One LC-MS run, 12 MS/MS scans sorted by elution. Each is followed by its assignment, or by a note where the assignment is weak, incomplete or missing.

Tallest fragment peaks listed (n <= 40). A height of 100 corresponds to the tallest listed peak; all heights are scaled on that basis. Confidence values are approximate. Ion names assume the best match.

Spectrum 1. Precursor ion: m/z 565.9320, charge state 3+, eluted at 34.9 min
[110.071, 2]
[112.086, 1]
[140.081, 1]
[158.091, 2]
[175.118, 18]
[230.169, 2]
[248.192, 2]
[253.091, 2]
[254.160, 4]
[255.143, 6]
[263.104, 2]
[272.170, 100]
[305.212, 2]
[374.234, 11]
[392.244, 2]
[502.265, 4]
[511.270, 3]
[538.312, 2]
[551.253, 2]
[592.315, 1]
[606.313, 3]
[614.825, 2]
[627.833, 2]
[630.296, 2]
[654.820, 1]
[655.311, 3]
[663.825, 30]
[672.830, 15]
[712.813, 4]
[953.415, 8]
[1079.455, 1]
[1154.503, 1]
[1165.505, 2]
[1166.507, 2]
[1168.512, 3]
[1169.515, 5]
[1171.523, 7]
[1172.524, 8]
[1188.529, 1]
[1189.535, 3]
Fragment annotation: imm(H) at 110.07, imm(R-NH3) at 112.09, y1-NH3 at 158.09, y1 at 175.12, int HD at 253.09, y2-H2O at 254.16, y2-NH3 at 255.14, y2 at 272.17, cleaved tag at 305.21, b6-H3PO4(2+) at 502.27, b6(2+) at 551.25, b8-H3PO4(2+) at 606.31, int PNRFD at 630.30, b9-H3PO4(2+) at 663.83, b9(2+) at 712.81
Proposed peptides:
1. (+304.21)-S(+79.97)PNRFDAHDPR: less likely

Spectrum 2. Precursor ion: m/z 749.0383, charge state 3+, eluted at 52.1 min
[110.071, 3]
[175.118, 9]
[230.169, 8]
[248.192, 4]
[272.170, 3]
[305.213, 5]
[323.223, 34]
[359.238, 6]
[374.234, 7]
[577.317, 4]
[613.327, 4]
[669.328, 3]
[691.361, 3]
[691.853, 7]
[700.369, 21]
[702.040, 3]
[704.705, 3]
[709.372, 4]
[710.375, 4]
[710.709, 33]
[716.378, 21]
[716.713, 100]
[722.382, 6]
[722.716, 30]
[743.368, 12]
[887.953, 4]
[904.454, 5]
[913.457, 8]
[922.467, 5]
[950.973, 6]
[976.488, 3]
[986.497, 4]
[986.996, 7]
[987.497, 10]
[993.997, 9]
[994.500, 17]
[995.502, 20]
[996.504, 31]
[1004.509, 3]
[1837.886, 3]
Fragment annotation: nothing assigned
Proposed peptides: not identified

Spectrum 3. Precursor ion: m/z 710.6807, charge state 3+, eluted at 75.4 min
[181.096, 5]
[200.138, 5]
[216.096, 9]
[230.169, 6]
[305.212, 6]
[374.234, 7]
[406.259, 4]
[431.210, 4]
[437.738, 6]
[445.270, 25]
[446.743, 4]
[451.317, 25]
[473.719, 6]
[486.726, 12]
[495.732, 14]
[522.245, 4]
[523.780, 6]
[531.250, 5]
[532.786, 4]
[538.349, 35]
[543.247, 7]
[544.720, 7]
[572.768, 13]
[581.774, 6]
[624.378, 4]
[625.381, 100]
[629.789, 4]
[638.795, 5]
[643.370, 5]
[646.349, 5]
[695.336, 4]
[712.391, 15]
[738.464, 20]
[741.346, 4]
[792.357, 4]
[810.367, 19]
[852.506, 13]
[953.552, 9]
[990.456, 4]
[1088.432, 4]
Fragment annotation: int TN at 216.10, cleaved tag at 305.21, b2-H3PO4 at 445.27, y1 at 451.32, y2 at 538.35, b2 at 543.25, y3 at 625.38, b4-H3PO4 at 643.37, y4 at 738.46, b4 at 741.35, b5-H3PO4 at 810.37, y5 at 852.51, y6 at 953.55, b7-H2O at 1088.43
Proposed peptides:
1. (+304.21)-S(+79.97)APTS(+79.97)PTATNISSK(+304.21): almost certain
Modified residues: a TMTpro tag on the N-terminus, phosphorylation on S1, phosphorylation on S5 and a TMTpro tag on K14; Chemical formula: C72[13C]14H148N18[15N]4O35P2; Precursor error: -4.7 ppm

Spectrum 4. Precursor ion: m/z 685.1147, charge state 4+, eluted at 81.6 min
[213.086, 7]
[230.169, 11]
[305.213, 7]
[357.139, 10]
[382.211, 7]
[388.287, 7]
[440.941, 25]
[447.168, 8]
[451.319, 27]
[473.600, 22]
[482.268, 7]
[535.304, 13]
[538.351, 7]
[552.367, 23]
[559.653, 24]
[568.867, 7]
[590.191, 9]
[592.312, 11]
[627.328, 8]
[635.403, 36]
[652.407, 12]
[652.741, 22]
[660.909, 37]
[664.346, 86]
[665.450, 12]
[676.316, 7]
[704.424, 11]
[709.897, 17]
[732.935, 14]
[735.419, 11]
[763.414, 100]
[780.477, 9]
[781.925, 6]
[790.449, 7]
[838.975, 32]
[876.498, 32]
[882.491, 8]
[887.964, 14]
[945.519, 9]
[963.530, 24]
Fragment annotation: int PD at 213.09, cleaved tag at 305.21, int SPDG at 357.14, y1 at 451.32, y7(3+) at 473.60, b2 at 535.30, y2 at 538.35, y5-H3PO4(2+) at 568.87, y11(3+) at 592.31, y3 at 635.40, y7-H3PO4(2+) at 660.91, b3 at 664.35, y4-H3PO4 at 704.42, y7(2+) at 709.90, y9-H3PO4(2+) at 732.94, a4 at 735.42, b4 at 763.41, y9(2+) at 781.93, y10-H3PO4(2+) at 790.45, y11-H3PO4(2+) at 838.98, b5 at 876.50, y12-H3PO4(2+) at 882.49, y11(2+) at 887.96, b6-H2O at 945.52, b6 at 963.53
Proposed peptides:
1. (+304.21)-TEEVLSPDGSPSK(+304.21)S(+79.97)PSK(+304.21): almost certain
Modified residues: a TMTpro tag on the N-terminus, a TMTpro tag on K13, phosphorylation on S14 and a TMTpro tag on K17; Chemical formula: C97[13C]21H197N22[15N]6O42P; Precursor error: -3.9 ppm

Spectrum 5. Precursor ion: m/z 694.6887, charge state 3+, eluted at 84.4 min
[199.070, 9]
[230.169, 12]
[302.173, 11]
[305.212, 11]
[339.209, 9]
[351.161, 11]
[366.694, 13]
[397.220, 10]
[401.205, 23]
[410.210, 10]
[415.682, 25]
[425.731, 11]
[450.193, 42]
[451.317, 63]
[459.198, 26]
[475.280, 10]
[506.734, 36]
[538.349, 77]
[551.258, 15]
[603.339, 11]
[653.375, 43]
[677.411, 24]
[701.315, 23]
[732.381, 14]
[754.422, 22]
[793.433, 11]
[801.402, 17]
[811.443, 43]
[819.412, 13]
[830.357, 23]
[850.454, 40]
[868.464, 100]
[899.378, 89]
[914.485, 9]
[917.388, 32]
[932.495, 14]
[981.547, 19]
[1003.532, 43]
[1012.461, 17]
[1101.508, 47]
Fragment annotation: cleaved tag at 305.21, y5-H2O(2+) at 397.22, y6-H2O(2+) at 425.73, y1 at 451.32, b2-H3PO4 at 475.28, y2 at 538.35, b3-H3PO4 at 603.34, y3 at 653.38, b3 at 701.32, b4-H3PO4 at 732.38, y4 at 754.42, y5-H2O at 793.43, y5 at 811.44, b5-H3PO4 at 819.41, b4 at 830.36, y6-H2O at 850.45, y6 at 868.46, b5-H2O at 899.38, b5 at 917.39, b6-H3PO4 at 932.50, y7 at 981.55, b7-H3PO4 at 1003.53, b6-H2O at 1012.46, b7 at 1101.51
Proposed peptides:
1. (+304.21)-S(+79.97)TQESLAIGGTDSK(+304.21): highly likely
2. (+304.21)-ST(+79.97)QESLAIGGTDSK(+304.21): less likely
The doubt is over which residue is modified.
Modified residues: a TMTpro tag on the N-terminus, phosphorylation on S1 and a TMTpro tag on K14; Chemical formula: C72[13C]14H147N18[15N]4O34P; Precursor error: -4.6 ppm

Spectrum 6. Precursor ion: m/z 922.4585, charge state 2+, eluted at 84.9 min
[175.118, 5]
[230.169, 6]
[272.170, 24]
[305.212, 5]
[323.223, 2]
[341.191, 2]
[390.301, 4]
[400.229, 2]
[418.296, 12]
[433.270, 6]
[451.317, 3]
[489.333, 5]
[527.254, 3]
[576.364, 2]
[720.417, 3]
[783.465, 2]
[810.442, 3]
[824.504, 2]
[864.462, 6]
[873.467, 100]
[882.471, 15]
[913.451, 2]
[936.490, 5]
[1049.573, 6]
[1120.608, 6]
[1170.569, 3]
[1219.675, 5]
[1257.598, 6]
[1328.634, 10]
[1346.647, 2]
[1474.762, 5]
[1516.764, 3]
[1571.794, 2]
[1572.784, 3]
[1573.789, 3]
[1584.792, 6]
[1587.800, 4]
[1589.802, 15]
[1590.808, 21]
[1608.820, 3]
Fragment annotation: y1 at 175.12, y2 at 272.17, cleaved tag at 305.21, y3-H3PO4 at 341.19, a1 at 390.30, b1 at 418.30, b2 at 489.33, y5-H3PO4 at 527.25, b3 at 576.36, b5 at 720.42, y8-H3PO4 at 810.44, precursor-H3PO4(2+) at 873.47, precursor-H2O(2+) at 913.45, b7 at 936.49, b8 at 1049.57, b9 at 1120.61, y12-H3PO4 at 1170.57, b10 at 1219.68, y13-H3PO4 at 1257.60, y14-H3PO4 at 1328.63, b13-H3PO4 at 1474.76
Proposed peptides:
1. (+304.21)-LASGSSELAVGES(+79.97)PR: almost certain
Modified residues: a TMTpro tag on the N-terminus and phosphorylation on S13; Chemical formula: C68[13C]7H128N19[15N]2O30P; Precursor error: -1.3 ppm

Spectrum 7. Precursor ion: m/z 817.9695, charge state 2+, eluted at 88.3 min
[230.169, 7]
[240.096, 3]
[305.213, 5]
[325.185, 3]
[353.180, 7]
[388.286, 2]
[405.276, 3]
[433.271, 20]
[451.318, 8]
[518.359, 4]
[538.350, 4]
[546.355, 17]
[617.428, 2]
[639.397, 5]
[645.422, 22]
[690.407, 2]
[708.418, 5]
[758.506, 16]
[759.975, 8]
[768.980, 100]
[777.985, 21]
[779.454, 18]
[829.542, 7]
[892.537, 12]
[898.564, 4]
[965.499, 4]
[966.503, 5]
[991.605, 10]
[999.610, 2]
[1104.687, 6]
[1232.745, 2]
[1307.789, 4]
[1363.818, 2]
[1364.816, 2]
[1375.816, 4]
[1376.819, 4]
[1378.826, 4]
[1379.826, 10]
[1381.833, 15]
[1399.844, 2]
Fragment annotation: cleaved tag at 305.21, a1 at 405.28, b1 at 433.27, y1 at 451.32, a2 at 518.36, y2 at 538.35, b2 at 546.36, a3 at 617.43, y3 at 639.40, b3 at 645.42, y4-H3PO4 at 708.42, b4 at 758.51, precursor-H3PO4(2+) at 768.98, y5-H3PO4 at 779.45, b5 at 829.54, y6-H3PO4 at 892.54, b6-H3PO4 at 898.56, y7-H3PO4 at 991.61, b7-H3PO4 at 999.61, y8-H3PO4 at 1104.69
Proposed peptides:
1. (+304.21)-QIVIAS(+79.97)TSK(+304.21): almost certain
Modified residues: a TMTpro tag on the N-terminus, phosphorylation on S6 and a TMTpro tag on K9; Chemical formula: C57[13C]14H126N13[15N]4O23P; Precursor error: -3.5 ppm

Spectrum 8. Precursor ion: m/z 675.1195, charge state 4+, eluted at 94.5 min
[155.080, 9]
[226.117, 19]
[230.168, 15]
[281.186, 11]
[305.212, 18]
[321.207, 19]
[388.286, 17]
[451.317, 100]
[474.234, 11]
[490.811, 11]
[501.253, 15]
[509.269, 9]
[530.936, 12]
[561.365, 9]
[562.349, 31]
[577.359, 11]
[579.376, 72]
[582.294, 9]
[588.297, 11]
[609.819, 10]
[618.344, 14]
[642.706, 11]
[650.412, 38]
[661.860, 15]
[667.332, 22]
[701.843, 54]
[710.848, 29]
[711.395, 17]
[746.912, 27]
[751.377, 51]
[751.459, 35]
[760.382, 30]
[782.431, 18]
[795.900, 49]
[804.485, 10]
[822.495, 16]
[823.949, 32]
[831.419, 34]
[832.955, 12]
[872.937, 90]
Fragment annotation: cleaved tag at 305.21, y1 at 451.32, y2-H2O at 561.37, y2-NH3 at 562.35, y2 at 579.38, b5(2+) at 609.82, b6-H3PO4(2+) at 618.34, y3 at 650.41, b7-H3PO4(2+) at 661.86, b6(2+) at 667.33, b7-H2O(2+) at 701.84, b7(2+) at 710.85, b8-H3PO4(2+) at 711.40, b9-H3PO4(2+) at 746.91, b8-H2O(2+) at 751.38, y4 at 751.46, b8(2+) at 760.38, b10-H3PO4(2+) at 782.43, b9(2+) at 795.90, y5-H2O at 804.49, y5 at 822.50, b10(2+) at 831.42, b11-H3PO4(2+) at 832.96, b11-H2O(2+) at 872.94
Proposed peptides:
1. (+304.21)-K(+304.21)GS(+79.97)EQDSVAATLATAQK(+304.21): highly likely
Modified residues: a TMTpro tag on the N-terminus, a TMTpro tag on K1, phosphorylation on S3 and a TMTpro tag on K17; Chemical formula: C94[13C]21H197N24[15N]6O40P; Precursor error: -2.9 ppm

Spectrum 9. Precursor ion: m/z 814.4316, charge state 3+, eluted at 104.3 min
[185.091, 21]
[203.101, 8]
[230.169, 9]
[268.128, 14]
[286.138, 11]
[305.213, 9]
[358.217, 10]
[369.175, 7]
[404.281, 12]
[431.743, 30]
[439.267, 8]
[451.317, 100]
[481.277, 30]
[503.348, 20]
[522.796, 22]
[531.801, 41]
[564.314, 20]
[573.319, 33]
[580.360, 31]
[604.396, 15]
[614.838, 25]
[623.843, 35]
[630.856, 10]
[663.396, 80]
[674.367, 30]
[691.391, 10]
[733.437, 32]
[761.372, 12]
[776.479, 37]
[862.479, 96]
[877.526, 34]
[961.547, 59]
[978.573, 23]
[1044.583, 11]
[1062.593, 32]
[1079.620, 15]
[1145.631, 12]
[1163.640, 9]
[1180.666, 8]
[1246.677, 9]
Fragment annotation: int TT-H2O at 185.09, int TT at 203.10, cleaved tag at 305.21, b1 at 404.28, y5-H3PO4(2+) at 439.27, y1 at 451.32, b2 at 503.35, y2 at 580.36, b3 at 604.40, y3-H3PO4 at 663.40, b4 at 733.44, y3 at 761.37, y4-H3PO4 at 776.48, b5 at 862.48, y5-H3PO4 at 877.53, b6 at 961.55, y6-H3PO4 at 978.57, b7-H2O at 1044.58, b7 at 1062.59, y7-H3PO4 at 1079.62, b8-H2O at 1145.63, b8 at 1163.64, y8-H3PO4 at 1180.67, b9-H2O at 1246.68
Proposed peptides:
1. (+304.21)-VVTEEVTTTTTTIT(+79.97)EK(+304.21): almost certain
Modified residues: a TMTpro tag on the N-terminus, phosphorylation on T14 and a TMTpro tag on K16; Chemical formula: C90[13C]14H180N19[15N]4O40P; Precursor error: -4.8 ppm

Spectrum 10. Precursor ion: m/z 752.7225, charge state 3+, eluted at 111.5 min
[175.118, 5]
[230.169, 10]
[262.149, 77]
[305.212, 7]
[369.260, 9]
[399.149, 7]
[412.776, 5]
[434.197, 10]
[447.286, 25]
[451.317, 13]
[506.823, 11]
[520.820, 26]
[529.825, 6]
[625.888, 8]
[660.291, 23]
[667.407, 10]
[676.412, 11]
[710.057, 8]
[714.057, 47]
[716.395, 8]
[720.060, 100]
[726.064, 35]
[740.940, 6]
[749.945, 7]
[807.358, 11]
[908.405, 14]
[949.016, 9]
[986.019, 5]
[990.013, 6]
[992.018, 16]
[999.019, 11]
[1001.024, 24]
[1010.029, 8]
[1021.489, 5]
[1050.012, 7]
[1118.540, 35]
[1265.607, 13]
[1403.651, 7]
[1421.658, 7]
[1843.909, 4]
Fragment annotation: y1 at 175.12, y2 at 262.15, cleaved tag at 305.21, b1(2+) at 369.26, int PEGD at 399.15, b2(2+) at 412.78, y4 at 434.20, b3-H3PO4(2+) at 447.29, b4-H3PO4(2+) at 520.82, b6-H3PO4(2+) at 625.89, y6 at 660.29, b7-H3PO4(2+) at 676.41, b7-H2O(2+) at 716.40, precursor-H3PO4(3+) at 720.06, b8-H3PO4(2+) at 749.95, y7 at 807.36, y8 at 908.41, b12-H3PO4(2+) at 949.02, y9 at 1021.49, y10 at 1118.54, y11 at 1265.61, y13-H3PO4 at 1421.66
Proposed peptides:
1. (+304.21)-K(+304.21)SS(+79.97)FPLTFPEGDSR: highly likely
Modified residues: a TMTpro tag on the N-terminus, a TMTpro tag on K1 and phosphorylation on S3; Chemical formula: C86[13C]14H157N20[15N]4O32P; Precursor error: -1.2 ppm

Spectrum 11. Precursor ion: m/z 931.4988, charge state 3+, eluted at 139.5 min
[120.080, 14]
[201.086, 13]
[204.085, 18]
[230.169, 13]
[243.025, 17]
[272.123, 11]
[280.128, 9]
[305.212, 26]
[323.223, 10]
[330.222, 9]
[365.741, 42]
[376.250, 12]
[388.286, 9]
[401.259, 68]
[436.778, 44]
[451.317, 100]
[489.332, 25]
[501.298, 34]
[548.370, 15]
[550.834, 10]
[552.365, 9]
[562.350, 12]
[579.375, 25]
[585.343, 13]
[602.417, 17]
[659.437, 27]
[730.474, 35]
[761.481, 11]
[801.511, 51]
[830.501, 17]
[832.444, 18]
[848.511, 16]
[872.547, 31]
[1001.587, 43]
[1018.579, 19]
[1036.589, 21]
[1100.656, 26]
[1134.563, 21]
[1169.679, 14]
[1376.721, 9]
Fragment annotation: int AE at 201.09, int AAE at 272.12, cleaved tag at 305.21, b1 at 376.25, y1 at 451.32, b2 at 489.33, y2-NH3 at 562.35, y2 at 579.38, b3 at 602.42, b4 at 659.44, b5 at 730.47, y4-H3PO4 at 761.48, b6 at 801.51, y5-H3PO4 at 848.51, b7 at 872.55, b8 at 1001.59, y7-H3PO4 at 1036.59, b9 at 1100.66, y7 at 1134.56, b10-H2O at 1169.68
Proposed peptides:
1. (+304.21)-AILGAAAEVSLSDGVSTSS(+79.97)LQK(+304.21): highly likely
2. (+304.21)-AILGAAAEVSLSDGVSTS(+79.97)SLQK(+304.21): less likely
The doubt is over which residue is modified.
Modified residues: a TMTpro tag on the N-terminus, phosphorylation on S19 and a TMTpro tag on K22; Chemical formula: C105[13C]14H205N26[15N]4O43P; Precursor error: -4.3 ppm

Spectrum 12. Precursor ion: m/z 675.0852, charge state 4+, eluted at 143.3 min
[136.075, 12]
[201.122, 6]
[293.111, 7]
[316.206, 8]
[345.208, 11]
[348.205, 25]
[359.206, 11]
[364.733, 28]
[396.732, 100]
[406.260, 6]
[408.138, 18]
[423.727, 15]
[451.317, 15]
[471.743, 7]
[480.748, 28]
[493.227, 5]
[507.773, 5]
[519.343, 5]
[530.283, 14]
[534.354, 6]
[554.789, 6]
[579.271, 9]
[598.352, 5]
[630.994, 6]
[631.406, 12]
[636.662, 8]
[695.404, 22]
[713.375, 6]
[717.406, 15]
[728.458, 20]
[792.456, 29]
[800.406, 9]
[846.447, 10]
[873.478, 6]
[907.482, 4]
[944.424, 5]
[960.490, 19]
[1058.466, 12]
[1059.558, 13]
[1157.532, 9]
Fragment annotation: imm(Y) at 136.08, int YE at 293.11, y3-CH4SO(2+) at 316.21, y3(2+) at 348.21, y4-CH4SO(2+) at 364.73, y4(2+) at 396.73, b1 at 406.26, int YED at 408.14, y1 at 451.32, b2 at 519.34, y2-CH4SO at 534.35, y2 at 598.35, y3-CH4SO at 631.41, y3 at 695.40, b4-H3PO4 at 717.41, y4-CH4SO at 728.46, y4 at 792.46, b5-H3PO4 at 846.45, y5 at 907.48, b5 at 944.42, b6-H3PO4 at 960.49, b6 at 1058.47, b7-H3PO4 at 1059.56, b7 at 1157.53
Proposed peptides:
1. (+304.21)-TLS(+79.97)EENVYEDILDPPM(+15.99)K(+304.21): almost certain
Modified residues: a TMTpro tag on the N-terminus, phosphorylation on S3, oxidation on M16 and a TMTpro tag on K17; Chemical formula: C103[13C]14H188N21[15N]4O42PS; Precursor error: -1.3 ppm

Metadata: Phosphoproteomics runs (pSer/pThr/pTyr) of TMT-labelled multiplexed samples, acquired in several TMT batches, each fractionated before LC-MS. Conditions of this sample: fraction: 5. The sample was digested using trypsin. Fragmentation type: HCD.